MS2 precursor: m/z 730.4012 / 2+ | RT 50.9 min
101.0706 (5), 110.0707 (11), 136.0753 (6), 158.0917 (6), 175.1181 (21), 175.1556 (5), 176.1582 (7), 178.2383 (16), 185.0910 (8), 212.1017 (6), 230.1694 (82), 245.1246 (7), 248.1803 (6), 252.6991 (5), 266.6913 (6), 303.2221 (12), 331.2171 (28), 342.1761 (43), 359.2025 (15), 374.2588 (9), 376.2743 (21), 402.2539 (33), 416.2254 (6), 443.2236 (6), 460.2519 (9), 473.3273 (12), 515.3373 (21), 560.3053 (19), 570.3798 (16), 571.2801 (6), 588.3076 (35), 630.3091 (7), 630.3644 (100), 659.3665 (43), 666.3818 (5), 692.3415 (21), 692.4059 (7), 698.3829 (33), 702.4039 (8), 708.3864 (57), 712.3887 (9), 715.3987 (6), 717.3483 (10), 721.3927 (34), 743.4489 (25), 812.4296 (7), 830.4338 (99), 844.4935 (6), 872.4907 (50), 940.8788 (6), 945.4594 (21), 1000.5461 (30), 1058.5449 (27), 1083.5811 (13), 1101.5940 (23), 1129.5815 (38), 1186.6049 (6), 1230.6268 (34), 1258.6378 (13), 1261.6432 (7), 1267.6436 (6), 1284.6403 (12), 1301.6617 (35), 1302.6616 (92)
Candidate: [TMT6plex]-TALDLEQTPSR
Conf.: 99%
Modifications: a TMT 6/10/11-plex tag on the N-terminus; Calculated monoisotopic mass: 1458.7881 Da; Precursor error: -0.2 ppm; Bond coverage: 9 of 10; Source protein: PROP1-like PPR domain-containing protein (LRPPRC, A0ABI7XU63); Observed mass: 1458.788 Da; Stretches of unproven order: P9-S10
Fragment assignments: 101.0706 [imm(Q)] | 158.0917 [y1-NH3] | 175.1181 [y1] | 185.0910 [internal-PS] | 230.1694 [tag ion] | 245.1246 [y2-NH3] | 303.2221 [a1] | 331.2171 [b1] | 342.1761 [y3-NH3] | 359.2025 [y3] | 374.2588 [a2] | 402.2539 [b2] | 443.2236 [y4-NH3] | 460.2519 [y4] | 515.3373 [b3] | 571.2801 [y5-NH3] | 588.3076 [y5] | 630.3644 [b4] | 717.3483 [y6] | 721.3927 [precursor-H2O++] | 743.4489 [b5] | 812.4296 [y7-H2O] | 830.4338 [y7] | 844.4935 [a6] | 872.4907 [b6] | 945.4594 [y8] | 1000.5461 [b7] | 1058.5449 [y9] | 1083.5811 [b8-H2O] | 1101.5940 [b8] | 1129.5815 [y10]

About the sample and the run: Source organism: Felis catus. Sample conditions: material: kidney cortex. Enzyme: trypsin. Instrument = Orbitrap Fusion Lumos.